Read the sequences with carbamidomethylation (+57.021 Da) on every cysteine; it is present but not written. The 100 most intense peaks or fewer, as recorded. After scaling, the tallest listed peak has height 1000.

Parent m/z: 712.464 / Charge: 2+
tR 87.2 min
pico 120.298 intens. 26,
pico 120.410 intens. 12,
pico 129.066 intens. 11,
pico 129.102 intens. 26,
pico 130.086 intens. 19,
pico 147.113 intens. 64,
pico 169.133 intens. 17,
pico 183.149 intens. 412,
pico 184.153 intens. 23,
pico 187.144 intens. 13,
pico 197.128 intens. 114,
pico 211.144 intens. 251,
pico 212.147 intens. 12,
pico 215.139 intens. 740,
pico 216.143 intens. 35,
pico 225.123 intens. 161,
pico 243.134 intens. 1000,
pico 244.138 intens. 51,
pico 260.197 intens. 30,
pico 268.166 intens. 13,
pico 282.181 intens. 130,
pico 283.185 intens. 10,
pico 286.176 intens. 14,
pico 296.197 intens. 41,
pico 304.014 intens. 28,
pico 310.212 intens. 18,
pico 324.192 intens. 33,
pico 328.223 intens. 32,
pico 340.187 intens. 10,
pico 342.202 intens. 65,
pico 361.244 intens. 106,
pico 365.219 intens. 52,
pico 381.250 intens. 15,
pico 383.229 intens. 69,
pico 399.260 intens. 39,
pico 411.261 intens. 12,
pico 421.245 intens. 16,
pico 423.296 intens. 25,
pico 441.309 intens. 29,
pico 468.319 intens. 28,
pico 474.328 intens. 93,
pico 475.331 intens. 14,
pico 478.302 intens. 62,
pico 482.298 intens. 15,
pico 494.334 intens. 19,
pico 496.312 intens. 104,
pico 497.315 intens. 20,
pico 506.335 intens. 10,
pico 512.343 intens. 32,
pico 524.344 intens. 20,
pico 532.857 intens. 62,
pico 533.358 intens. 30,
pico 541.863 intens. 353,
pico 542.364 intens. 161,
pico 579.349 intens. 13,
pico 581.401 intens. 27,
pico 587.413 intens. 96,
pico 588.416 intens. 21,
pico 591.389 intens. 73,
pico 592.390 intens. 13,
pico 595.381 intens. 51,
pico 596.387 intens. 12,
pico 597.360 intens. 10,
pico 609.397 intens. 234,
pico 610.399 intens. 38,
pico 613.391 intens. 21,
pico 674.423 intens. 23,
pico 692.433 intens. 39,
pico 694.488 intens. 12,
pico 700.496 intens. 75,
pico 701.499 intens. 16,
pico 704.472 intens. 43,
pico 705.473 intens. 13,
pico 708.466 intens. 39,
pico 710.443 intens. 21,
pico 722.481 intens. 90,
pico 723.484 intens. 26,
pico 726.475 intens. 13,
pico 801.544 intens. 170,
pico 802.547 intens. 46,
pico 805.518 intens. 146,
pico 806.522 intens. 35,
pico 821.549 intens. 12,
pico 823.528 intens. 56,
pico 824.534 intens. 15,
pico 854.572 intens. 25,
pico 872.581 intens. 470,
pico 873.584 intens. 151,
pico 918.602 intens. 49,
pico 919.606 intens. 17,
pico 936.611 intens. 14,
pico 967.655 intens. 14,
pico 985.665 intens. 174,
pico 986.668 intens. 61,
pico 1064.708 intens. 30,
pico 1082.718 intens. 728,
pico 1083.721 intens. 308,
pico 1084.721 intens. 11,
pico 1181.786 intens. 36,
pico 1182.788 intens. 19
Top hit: ELVPLATLLITIK, 0.99
Formula: C68H122N14O18 | Theoretical neutral mass: 1422.9062 Da | Share of listed intensity explained: 85% | Backbone bonds with an ion: 11 of 12 | Organism: Homo sapiens | Observed mass: 1422.913 Da
Marked peaks: 129.10 -> y1-H2O, 130.09 -> y1-NH3, 147.11 -> y1, 169.13 -> int VP-CO, 183.15 -> int PL-CO, 184.15 -> int PL-CO isotope, 197.13 -> int VP, 211.14 -> int PL, 212.15 -> int PL isotope, 215.14 -> a2, 216.14 -> a2 isotope, 225.12 -> b2-H2O, 243.13 -> b2, 244.14 -> b2 isotope, 260.20 -> y2, 268.17 -> int LAT-H2O, 282.18 -> int PLA, 283.19 -> int PLA isotope, 286.18 -> int LAT, 310.21 -> int LVP, 324.19 -> b3-H2O, 328.22 -> int TLL, 342.20 -> b3, 361.24 -> y3, 381.25 -> int VPLA, 383.23 -> int PLAT, 399.26 -> int LATL, 421.25 -> b4-H2O, 423.30 -> int LVPL, 441.31 -> int TLLI, 474.33 -> y4, 475.33 -> y4 isotope, 496.31 -> int PLATL, 497.32 -> int PLATL isotope, 532.86 -> y10-H2O++, 533.36 -> y10-H2O++ isotope, 541.86 -> y10++, 542.36 -> y10++ isotope, 587.41 -> y5, 588.42 -> y5 isotope, 609.40 -> int PLATLL, 610.40 -> int PLATLL isotope, 700.50 -> y6, 701.50 -> y6 isotope, 801.54 -> y7, 802.55 -> y7 isotope, 854.57 -> y8-H2O, 872.58 -> y8, 873.58 -> y8 isotope, 967.66 -> y9-H2O, 985.67 -> y9, 986.67 -> y9 isotope, 1064.71 -> y10-H2O, 1082.72 -> y10, 1083.72 -> y10 isotope, 1084.72 -> y10 2nd isotope, 1181.79 -> y11, 1182.79 -> y11 isotope

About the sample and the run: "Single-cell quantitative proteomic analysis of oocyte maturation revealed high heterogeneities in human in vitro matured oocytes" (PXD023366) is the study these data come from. Species sampled: Homo sapiens. Single oocytes lysed in RapiGest, reduced with DTT, alkylated with iodoacetamide, digested with trypsin, desalted on StageTips; label-free LC-MS/MS on a Q Exactive HF. Conditions of this sample: material: oocyte (single cell); time: germinal vesicle stage; treatment: none (immature). Peptides were generated by digestion with trypsin. Recorded with HCD fragmentation (instrument: Q Exactive HF).